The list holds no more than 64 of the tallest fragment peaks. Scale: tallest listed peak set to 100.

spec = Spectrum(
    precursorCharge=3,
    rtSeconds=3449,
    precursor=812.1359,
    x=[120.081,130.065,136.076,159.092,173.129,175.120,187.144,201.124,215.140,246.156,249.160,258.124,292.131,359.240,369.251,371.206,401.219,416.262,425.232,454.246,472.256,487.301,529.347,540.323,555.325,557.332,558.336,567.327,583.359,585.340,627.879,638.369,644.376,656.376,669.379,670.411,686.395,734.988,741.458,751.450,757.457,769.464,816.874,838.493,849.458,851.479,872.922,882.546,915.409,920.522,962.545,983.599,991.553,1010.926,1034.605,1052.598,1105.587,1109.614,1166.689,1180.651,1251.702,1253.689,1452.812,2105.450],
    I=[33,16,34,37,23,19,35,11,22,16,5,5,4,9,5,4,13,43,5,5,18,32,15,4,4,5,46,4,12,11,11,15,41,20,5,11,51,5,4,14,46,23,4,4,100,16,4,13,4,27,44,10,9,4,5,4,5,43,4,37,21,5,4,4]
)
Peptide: TLWALALLTSLAAFLYQAAGLAR
Posterior probability: 99%
PTMs: none
Chemical formula: C116H184N28O29
Calculated mass: 2433.3784 Da
Precursor mass error: +3.1 ppm
Taxon: Homo sapiens
Stretches of unproven order: T1-L2, S10-A12
Labelled peaks:
ion	m/z
F immonium	120.081
Y immonium	136.076
W immonium	159.092
int. SL-CO	173.129
y1	175.120
a2	187.144
int. SL	201.124
b2	215.140
y2	246.156
int. WA	258.124
int. YQ	292.131
y3	359.240
int. ALAL	369.251
int. LWA	371.206
b3	401.219
y4	416.262
y8++	425.232
b4-H2O	454.246
b4	472.256
y5	487.301
y6	558.336
b5-H2O	567.327
b5	585.340
b6-H2O	638.369
b6	656.376
y7	686.395
b7-H2O	751.450
b7	769.464
y8	849.458
b8	882.546
y9	962.545
b9	983.599
y10	1109.614
y11	1180.651

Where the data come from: Species sampled: Homo sapiens. The digest was prepared with trypsin. Fragmentation was carried out by HCD.